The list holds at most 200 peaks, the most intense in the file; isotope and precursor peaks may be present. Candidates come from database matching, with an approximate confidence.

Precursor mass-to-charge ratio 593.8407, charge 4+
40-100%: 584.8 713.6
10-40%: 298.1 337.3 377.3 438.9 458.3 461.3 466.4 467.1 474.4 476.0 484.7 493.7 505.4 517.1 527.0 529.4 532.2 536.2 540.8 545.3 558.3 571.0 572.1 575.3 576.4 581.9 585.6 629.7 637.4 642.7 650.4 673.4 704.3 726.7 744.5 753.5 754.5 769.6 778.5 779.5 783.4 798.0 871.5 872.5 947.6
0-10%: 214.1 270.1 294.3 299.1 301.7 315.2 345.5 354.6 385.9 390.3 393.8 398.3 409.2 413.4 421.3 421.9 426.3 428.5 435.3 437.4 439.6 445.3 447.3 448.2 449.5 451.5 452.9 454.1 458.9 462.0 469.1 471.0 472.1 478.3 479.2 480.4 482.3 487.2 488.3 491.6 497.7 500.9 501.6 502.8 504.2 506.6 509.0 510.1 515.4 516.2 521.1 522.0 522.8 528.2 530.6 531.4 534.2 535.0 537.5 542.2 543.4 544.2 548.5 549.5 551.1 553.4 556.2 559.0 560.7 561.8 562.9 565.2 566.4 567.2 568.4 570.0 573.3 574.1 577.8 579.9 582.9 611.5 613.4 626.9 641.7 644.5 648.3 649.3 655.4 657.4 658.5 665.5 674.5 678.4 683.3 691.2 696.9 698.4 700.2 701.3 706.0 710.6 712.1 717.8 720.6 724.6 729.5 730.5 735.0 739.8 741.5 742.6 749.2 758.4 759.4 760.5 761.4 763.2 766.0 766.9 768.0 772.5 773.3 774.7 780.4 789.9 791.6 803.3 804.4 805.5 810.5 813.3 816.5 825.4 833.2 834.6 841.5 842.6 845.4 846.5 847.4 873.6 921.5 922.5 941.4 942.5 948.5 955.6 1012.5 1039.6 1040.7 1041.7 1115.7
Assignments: no assignments
Leading candidate: not identified
Neutral mass: 2371.334 Da

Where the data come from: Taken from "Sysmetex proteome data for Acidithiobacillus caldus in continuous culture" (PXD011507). The sample was taken from Acidithiobacillus caldus. Sample details: strain: DSM 8584; genome: GCF_000175575.2; setting: axenic continuous culture, 38 °C; medium: Mackintosh basal salt medium with 5 mM potassium tetrathionate, pH 2.0. The digesting enzyme was trypsin. Fragmentation was carried out by CID, with LTQ Orbitrap Elite as the instrument. Fragment masses are of low resolution, good to about 0.5 m/z.